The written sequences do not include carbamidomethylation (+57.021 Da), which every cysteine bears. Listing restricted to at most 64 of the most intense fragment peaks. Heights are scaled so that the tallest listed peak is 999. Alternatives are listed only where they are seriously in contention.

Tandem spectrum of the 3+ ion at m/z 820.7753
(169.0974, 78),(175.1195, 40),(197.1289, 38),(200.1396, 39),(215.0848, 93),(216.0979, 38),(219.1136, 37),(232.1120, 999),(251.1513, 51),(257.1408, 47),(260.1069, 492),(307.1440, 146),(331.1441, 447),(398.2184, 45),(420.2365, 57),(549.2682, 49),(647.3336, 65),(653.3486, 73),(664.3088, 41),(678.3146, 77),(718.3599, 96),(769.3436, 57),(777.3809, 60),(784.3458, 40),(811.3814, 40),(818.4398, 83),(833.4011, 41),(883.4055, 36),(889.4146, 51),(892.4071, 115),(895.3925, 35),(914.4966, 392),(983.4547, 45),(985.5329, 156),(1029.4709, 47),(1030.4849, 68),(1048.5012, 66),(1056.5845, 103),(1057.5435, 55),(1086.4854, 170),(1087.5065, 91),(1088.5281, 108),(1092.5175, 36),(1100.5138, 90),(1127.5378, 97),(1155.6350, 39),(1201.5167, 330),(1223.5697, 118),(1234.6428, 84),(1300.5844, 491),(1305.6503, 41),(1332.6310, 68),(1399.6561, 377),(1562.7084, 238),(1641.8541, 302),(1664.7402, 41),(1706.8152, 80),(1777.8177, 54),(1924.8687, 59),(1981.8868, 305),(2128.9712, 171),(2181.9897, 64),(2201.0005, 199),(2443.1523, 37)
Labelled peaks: 232.1120 -> y4^2; 1056.5845 -> b19^2; 818.4398 -> y7; 653.3486 -> y11^2; 175.1195 -> y1; 1155.6350 -> b11
Interpretation: IQTEAAVTLEVRYAPEILNSSR, probability 0.60

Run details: Sampled organism(s): Danio rerio. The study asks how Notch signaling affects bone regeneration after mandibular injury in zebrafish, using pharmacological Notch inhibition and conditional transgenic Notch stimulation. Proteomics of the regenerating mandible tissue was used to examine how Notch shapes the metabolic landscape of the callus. Sample details: material: regenerating mandible tissue. The proteins were cleaved with trypsin. Measurements were performed with Q Exactive HF as the instrument. Fragment m/z values are singly charged equivalents where a charge could be assigned, and as recorded otherwise.